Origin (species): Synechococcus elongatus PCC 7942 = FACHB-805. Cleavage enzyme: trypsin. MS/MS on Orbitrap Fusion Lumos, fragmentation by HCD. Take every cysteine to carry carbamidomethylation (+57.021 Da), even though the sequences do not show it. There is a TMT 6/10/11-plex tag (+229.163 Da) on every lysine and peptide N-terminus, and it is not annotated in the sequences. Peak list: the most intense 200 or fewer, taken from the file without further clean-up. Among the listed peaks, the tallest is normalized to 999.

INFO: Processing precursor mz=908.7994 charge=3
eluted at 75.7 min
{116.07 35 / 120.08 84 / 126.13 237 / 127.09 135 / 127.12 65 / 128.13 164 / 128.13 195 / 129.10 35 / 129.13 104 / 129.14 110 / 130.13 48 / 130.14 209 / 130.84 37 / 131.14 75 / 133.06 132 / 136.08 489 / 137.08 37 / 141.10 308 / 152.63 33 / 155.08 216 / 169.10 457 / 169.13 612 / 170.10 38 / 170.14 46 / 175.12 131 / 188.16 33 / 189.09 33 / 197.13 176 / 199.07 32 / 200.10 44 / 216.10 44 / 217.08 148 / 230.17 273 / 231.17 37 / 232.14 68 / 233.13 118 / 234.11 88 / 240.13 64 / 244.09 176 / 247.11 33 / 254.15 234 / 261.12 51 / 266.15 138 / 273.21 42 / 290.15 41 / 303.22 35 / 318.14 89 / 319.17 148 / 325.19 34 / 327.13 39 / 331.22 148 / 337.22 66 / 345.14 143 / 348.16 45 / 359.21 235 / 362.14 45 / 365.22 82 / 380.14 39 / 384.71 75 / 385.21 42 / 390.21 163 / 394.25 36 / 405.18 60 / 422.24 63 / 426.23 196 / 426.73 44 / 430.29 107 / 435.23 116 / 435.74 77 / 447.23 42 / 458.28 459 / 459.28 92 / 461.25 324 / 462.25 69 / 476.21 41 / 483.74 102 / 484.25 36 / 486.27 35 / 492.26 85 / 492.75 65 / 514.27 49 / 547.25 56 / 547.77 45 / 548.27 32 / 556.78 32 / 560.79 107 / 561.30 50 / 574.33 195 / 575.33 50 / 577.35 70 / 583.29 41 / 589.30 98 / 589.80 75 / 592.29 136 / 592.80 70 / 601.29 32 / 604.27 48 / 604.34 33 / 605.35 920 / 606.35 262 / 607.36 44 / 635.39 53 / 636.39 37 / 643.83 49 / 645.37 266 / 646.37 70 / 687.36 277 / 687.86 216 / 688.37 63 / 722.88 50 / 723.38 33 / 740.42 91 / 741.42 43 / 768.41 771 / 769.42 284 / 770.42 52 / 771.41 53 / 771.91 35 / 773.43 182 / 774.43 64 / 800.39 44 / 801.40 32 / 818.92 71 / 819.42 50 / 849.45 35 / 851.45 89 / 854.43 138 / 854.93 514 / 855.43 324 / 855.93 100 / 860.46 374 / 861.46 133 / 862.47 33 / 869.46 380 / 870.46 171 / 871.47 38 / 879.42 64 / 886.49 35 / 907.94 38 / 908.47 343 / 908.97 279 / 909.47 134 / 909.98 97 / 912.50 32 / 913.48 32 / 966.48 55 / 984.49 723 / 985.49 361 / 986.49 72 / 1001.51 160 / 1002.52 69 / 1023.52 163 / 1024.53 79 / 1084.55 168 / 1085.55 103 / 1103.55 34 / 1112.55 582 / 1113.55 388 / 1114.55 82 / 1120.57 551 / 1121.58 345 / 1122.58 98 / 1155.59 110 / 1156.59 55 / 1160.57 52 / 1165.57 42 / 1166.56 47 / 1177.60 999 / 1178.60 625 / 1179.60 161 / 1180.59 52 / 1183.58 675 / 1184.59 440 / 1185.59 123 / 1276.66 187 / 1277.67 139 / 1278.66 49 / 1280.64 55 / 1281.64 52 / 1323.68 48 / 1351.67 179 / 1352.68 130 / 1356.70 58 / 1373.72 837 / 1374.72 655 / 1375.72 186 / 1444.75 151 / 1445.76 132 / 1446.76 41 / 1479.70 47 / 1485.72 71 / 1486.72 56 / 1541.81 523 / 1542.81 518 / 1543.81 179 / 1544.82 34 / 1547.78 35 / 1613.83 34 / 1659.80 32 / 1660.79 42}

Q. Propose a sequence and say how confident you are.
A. EVFYTDQAPAPVGPYSQAIAASGR (very high)

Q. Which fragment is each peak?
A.
175.12,y1 +R
232.14,y2 +G
319.17,y3 +S
390.21,y4 +A
461.25,y5 +A
574.33,y6 +I
645.37,y7 +A
773.43,y8 +Q
860.46,y9 +S
1023.52,y10 +Y
1120.57,y11 +P
560.79,y11^2+
1177.60,y12 +G
589.30,y12^2+
1276.66,y13 +V
1373.72,y14 +P
687.36,y14^2+
1444.75,y15 +A
722.88,y15^2+
1541.81,y16 +P
771.41,y16^2+
359.21,b1 +E
458.28,b2 +V
605.35,b3 +F
768.41,b4 +Y
869.46,b5 +T
984.49,b6 +D
1112.55,b7 +Q
1183.58,b8 +A
1280.64,b9 +P
1351.67,b10 +A
1547.78,b12 +PV
1103.55,y11-17
1160.57,y12-17
1356.70,y14-17
851.45,b5-18
966.48,b6-18
1165.57,b8-18
1166.56,b8-17
331.22,a1
430.29,a2
577.35,a3
740.42,a4
1084.55,a7
1155.59,a8
1323.68,a10
127.09,int(GP-28)
141.10,int(AP-28)
155.08,int(GP)
169.10,int(AP)
169.13,int(PV-28)
189.09,int(TD-28)
197.13,int(PV)
199.07,int(TD-18)
200.10,int(QA)
216.10,int(SQ)
217.08,int(TD)
233.13,int(PY-28)
240.13,int(APA)
244.09,int(DQ)
254.15,int(PVG)
261.12,int(PY)
266.15,int(PAP)
318.14,int(GPY)
325.19,int(APVG)
327.13,int(TDQ-18)
345.14,int(TDQ)
348.16,int(PYS)
362.14,int(YTD-18)
365.22,int(PAPV)
380.14,int(YTD)
405.18,int(GPYS)
422.24,int(PAPVG)
476.21,int(PYSQ)
514.27,int(PVGPY)
547.25,int(PYSQA)
601.29,int(PVGPYS)
120.08,Imm-F
136.08,Imm-Y
230.17,whole tag
126.13,tag reporter
127.12,tag reporter
128.13,tag reporter
128.13,tag reporter
129.13,tag reporter
129.14,tag reporter
130.13,tag reporter
130.14,tag reporter
131.14,tag reporter
137.08,Imm-Y iso1
170.10,int(AP) iso1
170.14,int(PV-28) iso1
231.17,whole tag iso1
459.28,b2 iso1
462.25,y5 iso1
561.30,y11^2+ iso1
575.33,y6 iso1
589.80,y12^2+ iso1
606.35,b3 iso1
607.36,b3 iso2
646.37,y7 iso1
687.86,y14^2+ iso1
688.37,y14^2+ iso2
723.38,y15^2+ iso1
741.42,a4 iso1
769.42,b4 iso1
770.42,b4 iso2
771.91,y16^2+ iso1
774.43,y8 iso1
861.46,y9 iso1
862.47,y9 iso2
870.46,b5 iso1
871.47,b5 iso2
985.49,b6 iso1
986.49,b6 iso2
1024.53,y10 iso1
1085.55,a7 iso1
1113.55,b7 iso1
1114.55,b7 iso2
1121.58,y11 iso1
1122.58,y11 iso2
1156.59,a8 iso1
1178.60,y12 iso1
1179.60,y12 iso2
1180.59,y12 iso3
1184.59,b8 iso1
1185.59,b8 iso2
1277.67,y13 iso1
1278.66,y13 iso2
1281.64,b9 iso1
1352.68,b10 iso1
1374.72,y14 iso1
1375.72,y14 iso2
1445.76,y15 iso1
1446.76,y15 iso2
1542.81,y16 iso1
1543.81,y16 iso2
1544.82,y16 iso3